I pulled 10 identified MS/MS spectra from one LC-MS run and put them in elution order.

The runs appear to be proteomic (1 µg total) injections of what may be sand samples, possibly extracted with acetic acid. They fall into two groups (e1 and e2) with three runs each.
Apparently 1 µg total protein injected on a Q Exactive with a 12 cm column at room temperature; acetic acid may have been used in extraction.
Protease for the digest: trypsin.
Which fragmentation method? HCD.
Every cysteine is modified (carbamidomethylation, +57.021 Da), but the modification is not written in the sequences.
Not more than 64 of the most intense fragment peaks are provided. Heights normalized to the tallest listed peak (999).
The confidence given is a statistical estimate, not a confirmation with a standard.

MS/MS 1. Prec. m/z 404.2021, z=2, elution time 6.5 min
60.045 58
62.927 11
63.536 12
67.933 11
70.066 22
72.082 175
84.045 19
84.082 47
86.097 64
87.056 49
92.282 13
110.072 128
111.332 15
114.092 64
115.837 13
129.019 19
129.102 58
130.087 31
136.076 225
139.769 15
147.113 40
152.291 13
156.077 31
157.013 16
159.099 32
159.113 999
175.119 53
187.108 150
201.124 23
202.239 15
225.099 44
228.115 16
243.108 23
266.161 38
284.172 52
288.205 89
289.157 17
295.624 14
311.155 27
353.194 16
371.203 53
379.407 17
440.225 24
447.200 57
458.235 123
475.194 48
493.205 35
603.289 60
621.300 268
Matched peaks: 60.045 is a1; 72.082 is Imm-V; 84.082 is Imm-K-NH3; 110.072 is Imm-H; 129.102 is y1-H2O; 130.087 is y1-NH3; 136.076 is Imm-Y; 147.113 is y1; 159.113 is a2; 187.108 is b2; 225.099 is int(SH); 266.161 is y2-H2O; 284.172 is y2; 311.155 is y5++; 353.194 is y3-H2O; 371.203 is y3; 440.225 is y4-H2O; 458.235 is y4; 475.194 is int(YSSH); 603.289 is y5-H2O; 621.300 is y5
ID: SVYSSHK
How sure: fairly high
Other contenders: n/a
Molecular formula: C35H54N10O12 | Calculated mass: 806.3923 Da

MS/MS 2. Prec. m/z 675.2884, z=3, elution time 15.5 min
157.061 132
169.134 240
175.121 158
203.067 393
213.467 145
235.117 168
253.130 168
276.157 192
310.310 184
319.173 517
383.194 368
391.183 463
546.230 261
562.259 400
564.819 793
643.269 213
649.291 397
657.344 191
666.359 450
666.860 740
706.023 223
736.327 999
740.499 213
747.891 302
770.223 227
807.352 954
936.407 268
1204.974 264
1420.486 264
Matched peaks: 175.121 is y1; 203.067 is b2; 319.173 is y3; 383.194 is int(PGLD); 562.259 is y5; 649.291 is y6; 736.327 is y7; 807.352 is y8; 936.407 is y9
ID: SDSPGLDSQNSEASSQDSGR
How sure: fairly high
Other contenders: n/a
Molecular formula: C76H122N26O39 | Calculated mass: 2022.8362 Da

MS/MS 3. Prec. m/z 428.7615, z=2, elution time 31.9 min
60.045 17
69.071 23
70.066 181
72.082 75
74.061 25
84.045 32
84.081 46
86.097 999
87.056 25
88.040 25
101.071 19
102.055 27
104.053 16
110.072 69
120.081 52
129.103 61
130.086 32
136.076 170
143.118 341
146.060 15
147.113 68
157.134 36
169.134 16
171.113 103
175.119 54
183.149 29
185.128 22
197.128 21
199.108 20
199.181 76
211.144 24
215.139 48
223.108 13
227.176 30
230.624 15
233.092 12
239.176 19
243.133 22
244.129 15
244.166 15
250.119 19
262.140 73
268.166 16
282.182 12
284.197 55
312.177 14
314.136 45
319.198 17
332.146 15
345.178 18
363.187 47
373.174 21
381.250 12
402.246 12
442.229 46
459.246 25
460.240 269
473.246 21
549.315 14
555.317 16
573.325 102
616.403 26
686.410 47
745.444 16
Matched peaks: 70.066 is Imm-P; 74.061 is Imm-T; 84.081 is Imm-K-NH3; 86.097 is Imm-L/I; 88.040 is Imm-D; 129.103 is y1-H2O; 130.086 is y1-NH3; 143.118 is a2; 147.113 is y1; 171.113 is b2; 183.149 is int(LP-CO); 199.108 is int(PT); 199.181 is int(LI-CO); 211.144 is int(LP); 227.176 is int(LI); 230.624 is y4++; 244.129 is y2-H2O; 262.140 is y2; 284.197 is b3; 314.136 is int(PTD); 345.178 is y3-H2O; 363.187 is y3; 442.229 is y4-H2O; 460.240 is y4; 555.317 is y5-H2O; 573.325 is y5; 686.410 is y6
ID: GLILPTDK
How sure: high
Other contenders: n/a
Molecular formula: C39H69N9O12 | Calculated mass: 855.5066 Da

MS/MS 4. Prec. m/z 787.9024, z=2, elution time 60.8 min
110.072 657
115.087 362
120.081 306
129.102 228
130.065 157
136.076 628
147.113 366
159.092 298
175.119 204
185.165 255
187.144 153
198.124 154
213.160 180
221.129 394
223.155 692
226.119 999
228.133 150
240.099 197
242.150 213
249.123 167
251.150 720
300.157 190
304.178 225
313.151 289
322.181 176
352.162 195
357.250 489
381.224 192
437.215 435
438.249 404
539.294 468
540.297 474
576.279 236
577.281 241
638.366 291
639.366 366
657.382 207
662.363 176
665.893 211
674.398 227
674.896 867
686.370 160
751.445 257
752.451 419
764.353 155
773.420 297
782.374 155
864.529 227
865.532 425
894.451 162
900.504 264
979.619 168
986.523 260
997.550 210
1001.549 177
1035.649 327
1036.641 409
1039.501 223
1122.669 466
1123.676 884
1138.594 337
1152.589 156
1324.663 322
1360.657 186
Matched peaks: 110.072 is Imm-H; 120.081 is Imm-F; 129.102 is y1-H2O; 136.076 is Imm-Y; 147.113 is y1; 159.092 is Imm-W; 223.155 is a2; 251.150 is b2; 300.157 is int(LAD); 304.178 is b3-H2O; 357.250 is y3; 437.215 is b4; 1138.594 is y9; 1324.663 is y11
ID: HLADPFTWSYPLK
How sure: high
Other contenders: n/a
Molecular formula: C77H107N17O19 | Calculated mass: 1573.7929 Da

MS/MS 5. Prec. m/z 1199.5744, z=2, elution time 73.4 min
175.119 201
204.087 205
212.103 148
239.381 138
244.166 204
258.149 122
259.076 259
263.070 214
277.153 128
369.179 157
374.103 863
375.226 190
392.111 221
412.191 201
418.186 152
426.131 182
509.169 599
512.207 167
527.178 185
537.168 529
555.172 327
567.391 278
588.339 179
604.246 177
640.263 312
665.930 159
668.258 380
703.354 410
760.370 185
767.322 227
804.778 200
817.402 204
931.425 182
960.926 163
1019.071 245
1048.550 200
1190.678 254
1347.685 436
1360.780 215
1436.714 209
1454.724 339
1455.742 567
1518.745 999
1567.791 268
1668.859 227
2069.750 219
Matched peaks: 258.149 is y2-H2O; 259.076 is b2-H2O; 374.103 is b3-H2O; 375.226 is y3; 392.111 is b3; 426.131 is int(M(ox)DY); 527.178 is a4; 537.168 is b4-H2O; 555.172 is b4; 588.339 is y5; 640.263 is a5; 668.258 is b5; 703.354 is y6; 767.322 is b6; 1518.745 is y13
ID: EM(ox)DYIVLPIDM(ox)ETIDNVVEK
How sure: fairly high
Other contenders: n/a
Molecular formula: C104H168N22O38S2 | Calculated mass: 2397.1331 Da

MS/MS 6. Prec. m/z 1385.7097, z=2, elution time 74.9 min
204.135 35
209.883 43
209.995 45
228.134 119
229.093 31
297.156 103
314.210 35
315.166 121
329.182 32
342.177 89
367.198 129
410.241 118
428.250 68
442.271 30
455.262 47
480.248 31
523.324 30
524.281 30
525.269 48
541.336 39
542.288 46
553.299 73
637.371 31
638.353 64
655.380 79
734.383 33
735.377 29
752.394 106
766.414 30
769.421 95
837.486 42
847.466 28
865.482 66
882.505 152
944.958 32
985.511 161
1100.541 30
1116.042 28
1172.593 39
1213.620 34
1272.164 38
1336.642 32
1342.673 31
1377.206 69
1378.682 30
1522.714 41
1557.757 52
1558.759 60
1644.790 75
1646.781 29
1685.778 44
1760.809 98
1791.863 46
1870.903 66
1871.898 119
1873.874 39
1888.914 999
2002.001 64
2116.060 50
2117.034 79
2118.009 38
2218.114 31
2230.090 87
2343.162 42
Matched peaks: 204.135 is y2; 228.134 is b2; 229.093 is int(NN); 297.156 is b3-H2O; 314.210 is int(SLL); 315.166 is b3; 329.182 is int(QSL); 342.177 is int(LNN); 367.198 is y3; 410.241 is b4-H2O; 428.250 is b4; 455.262 is int(LLNN); 523.324 is b5-H2O; 541.336 is b5; 553.299 is y5; 637.371 is b6-H2O; 638.353 is b6-NH3; 655.380 is b6; 752.394 is b7-NH3; 769.421 is b7; 865.482 is b8-NH3; 882.505 is b8; 944.958 is y16++; 985.511 is y8; 1100.541 is y9; 1213.620 is y10; 1342.673 is y11; 1377.206 is prec-NH3++; 1557.757 is y13; 1558.759 is y13 isotope; 1644.790 is y14; 1791.863 is y15; 1870.903 is y16-H2O; 1871.898 is y16-NH3; 1888.914 is y16; 2002.001 is y17; 2116.060 is y18; 2218.114 is b19; 2230.090 is y19; 2343.162 is y20
ID: VQSLLNNIPFSSQEIDRFESVYGK
How sure: high
Other contenders: n/a
Molecular formula: C124H192N32O40 | Calculated mass: 2769.3974 Da

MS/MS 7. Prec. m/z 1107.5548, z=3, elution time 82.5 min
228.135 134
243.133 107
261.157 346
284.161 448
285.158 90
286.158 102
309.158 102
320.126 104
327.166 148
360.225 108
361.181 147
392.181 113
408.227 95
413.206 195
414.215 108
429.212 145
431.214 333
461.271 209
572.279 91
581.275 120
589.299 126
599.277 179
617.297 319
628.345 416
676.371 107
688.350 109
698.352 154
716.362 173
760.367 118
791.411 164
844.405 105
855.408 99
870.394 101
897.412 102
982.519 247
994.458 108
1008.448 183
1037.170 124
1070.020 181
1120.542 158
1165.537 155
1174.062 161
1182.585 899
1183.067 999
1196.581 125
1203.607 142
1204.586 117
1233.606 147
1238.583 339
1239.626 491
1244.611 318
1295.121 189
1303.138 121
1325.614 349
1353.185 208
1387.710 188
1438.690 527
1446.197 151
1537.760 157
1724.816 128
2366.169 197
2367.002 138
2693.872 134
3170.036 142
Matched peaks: 261.157 is y2; 284.161 is b3-H2O; 309.158 is int(PQT-H2O); 320.126 is int(FDG); 327.166 is int(PQT); 360.225 is y3; 413.206 is b4-H2O; 414.215 is int(WVQ); 429.212 is int(LEW); 431.214 is b4; 461.271 is y4; 589.299 is a5; 599.277 is b5-H2O; 617.297 is b5; 698.352 is b6-H2O; 716.362 is b6; 844.405 is b7; 982.519 is y9; 1070.020 is y19++; 1174.062 is y21-NH3++; 1182.585 is y21++; 1244.611 is y11; 1303.138 is y23++
ID: STLEWVQLPQTVEEGEHIFDGSTLYTVNK
How sure: fairly high
Other contenders: n/a
Molecular formula: C149H226N36O50 | Calculated mass: 3319.6249 Da

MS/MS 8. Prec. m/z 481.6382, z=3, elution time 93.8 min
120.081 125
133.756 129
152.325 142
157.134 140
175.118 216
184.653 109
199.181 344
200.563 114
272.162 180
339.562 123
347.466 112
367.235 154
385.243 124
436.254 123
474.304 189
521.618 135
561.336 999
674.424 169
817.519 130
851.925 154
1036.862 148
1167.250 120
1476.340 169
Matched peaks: 175.118 is y1; 199.181 is a2; 272.162 is y5-H2O++; 367.235 is b4-H2O; 385.243 is b4; 474.304 is y4; 561.336 is y5; 674.424 is y6
ID: ILSALLSAISSIVR
How sure: fairly high
Other contenders: n/a
Molecular formula: C65H119N17O19 | Calculated mass: 1441.8868 Da

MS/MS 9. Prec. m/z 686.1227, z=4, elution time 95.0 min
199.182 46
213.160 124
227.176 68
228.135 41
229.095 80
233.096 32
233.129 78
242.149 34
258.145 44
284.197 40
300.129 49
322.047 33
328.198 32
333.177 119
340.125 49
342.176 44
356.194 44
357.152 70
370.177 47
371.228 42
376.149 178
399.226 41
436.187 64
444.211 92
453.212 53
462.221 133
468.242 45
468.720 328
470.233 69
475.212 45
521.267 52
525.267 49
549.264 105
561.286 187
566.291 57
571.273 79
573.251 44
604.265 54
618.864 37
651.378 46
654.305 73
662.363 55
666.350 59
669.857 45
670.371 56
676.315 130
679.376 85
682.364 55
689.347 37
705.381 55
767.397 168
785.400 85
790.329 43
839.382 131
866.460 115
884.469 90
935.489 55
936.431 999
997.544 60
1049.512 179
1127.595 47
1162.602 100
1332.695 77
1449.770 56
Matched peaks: 199.182 is int(LL-CO); 213.160 is b2; 227.176 is int(LL); 228.135 is int(LN); 229.095 is int(NN); 242.149 is int(AGI); 258.145 is y2-H2O; 284.197 is int(GIL); 300.129 is int(NNA); 333.177 is y3; 342.176 is int(LNN); 356.194 is int(NAGI); 357.152 is int(NNAG); 371.228 is a4; 376.149 is int(PYD); 399.226 is b4; 444.211 is y4-H2O; 462.221 is y4; 468.720 is y8++; 525.267 is y9++; 561.286 is y5; 571.273 is b6; 604.265 is int(PYDVE); 666.350 is b7-H2O; 676.315 is y6; 767.397 is b8-H2O; 785.400 is b8; 839.382 is y7; 866.460 is b9-H2O; 884.469 is b9; 936.431 is y8; 997.544 is b10; 1049.512 is y9; 1162.602 is y10; 1332.695 is y12; 1449.770 is b15-NH3
ID: LVGEDGLTVLLNNAGILLPYDVEGEK
How sure: high
Other contenders: n/a
Molecular formula: C123H201N29O41 | Calculated mass: 2740.4535 Da

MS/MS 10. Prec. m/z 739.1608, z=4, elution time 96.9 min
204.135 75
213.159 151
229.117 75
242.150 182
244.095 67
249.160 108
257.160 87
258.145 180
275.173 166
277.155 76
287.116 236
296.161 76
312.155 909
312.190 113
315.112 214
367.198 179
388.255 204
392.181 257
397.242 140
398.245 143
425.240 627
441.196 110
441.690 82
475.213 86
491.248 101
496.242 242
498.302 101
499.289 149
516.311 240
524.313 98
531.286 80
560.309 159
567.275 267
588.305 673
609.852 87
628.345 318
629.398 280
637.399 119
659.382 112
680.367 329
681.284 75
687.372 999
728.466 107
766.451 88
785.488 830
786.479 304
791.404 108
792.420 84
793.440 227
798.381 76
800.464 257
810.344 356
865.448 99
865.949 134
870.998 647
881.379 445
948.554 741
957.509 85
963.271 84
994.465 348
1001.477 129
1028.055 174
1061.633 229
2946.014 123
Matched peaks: 213.159 is b2; 257.160 is y2-H2O; 258.145 is y2-NH3; 275.173 is y2; 296.161 is int(PPT); 312.155 is int(PVD); 315.112 is int(PGC); 367.198 is int(PPTA); 388.255 is y3; 392.181 is int(DIY); 425.240 is int(IPVD); 491.248 is int(VDIY); 496.242 is int(PPTAE); 498.302 is y4-H2O; 499.289 is y4-NH3; 516.311 is y4; 524.313 is b5; 567.275 is int(PPTAEA); 588.305 is int(PVDIY); 629.398 is y5; 637.399 is b6; 687.372 is int(PVDIYV); 728.466 is y6; 785.488 is y7; 800.464 is b7; 870.998 is y16++; 948.554 is y8; 1028.055 is y19++; 1061.633 is y9
ID: VIPVDIYVPGCPPTAEALLYGVLQLQK
How sure: high
Other contenders: n/a
Molecular formula: C138H221N31O38S | Calculated mass: 2952.6035 Da